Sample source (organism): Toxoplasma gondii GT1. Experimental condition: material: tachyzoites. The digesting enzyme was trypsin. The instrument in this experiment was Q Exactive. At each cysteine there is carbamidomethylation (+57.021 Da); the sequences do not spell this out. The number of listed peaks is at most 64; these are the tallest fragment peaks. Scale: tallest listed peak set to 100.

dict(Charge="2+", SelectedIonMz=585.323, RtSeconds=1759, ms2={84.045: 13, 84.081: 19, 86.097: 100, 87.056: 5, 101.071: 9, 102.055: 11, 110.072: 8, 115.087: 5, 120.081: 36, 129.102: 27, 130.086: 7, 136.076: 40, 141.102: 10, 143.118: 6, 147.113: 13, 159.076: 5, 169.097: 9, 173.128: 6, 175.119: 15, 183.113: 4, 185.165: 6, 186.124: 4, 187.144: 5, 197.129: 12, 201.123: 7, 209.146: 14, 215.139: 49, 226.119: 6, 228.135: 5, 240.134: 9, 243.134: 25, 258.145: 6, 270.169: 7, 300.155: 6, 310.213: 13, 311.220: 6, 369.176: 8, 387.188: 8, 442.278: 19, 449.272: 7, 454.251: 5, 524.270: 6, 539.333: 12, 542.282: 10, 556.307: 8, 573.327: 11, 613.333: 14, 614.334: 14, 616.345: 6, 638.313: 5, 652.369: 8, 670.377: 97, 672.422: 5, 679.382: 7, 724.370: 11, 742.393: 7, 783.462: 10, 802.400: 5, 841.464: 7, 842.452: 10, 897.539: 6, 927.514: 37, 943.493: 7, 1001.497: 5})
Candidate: LEGSLPPSLEK (prob. 99%)
PTMs: none
Molecular formula: C52H88N12O18
Calculated mass: 1168.6340 Da
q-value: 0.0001
Protein: Ribosomal protein RPL38 (TGGT1_231080, A0A125YR20)
Neutral mass: 1168.631 Da
Stretches of unproven order: L1-E2, P7-E10
Annotated peaks:
86.097	L/I immonium
670.377	y6
215.139	a2
927.514	y9
129.102	y1-H2O
243.134	b2
84.081	K-NH3 immonium
84.045	E-H2O immonium
147.113	y1
573.327	y5
102.055	E immonium
783.462	y7
652.369	y6-H2O
369.176	b4-H2O
387.188	b4
201.123	internal SL
130.086	y1-NH3
524.270	internal PPSLE
258.145	y2-H2O
300.155	b3
173.128	internal SL-CO
183.113	internal SL-H2O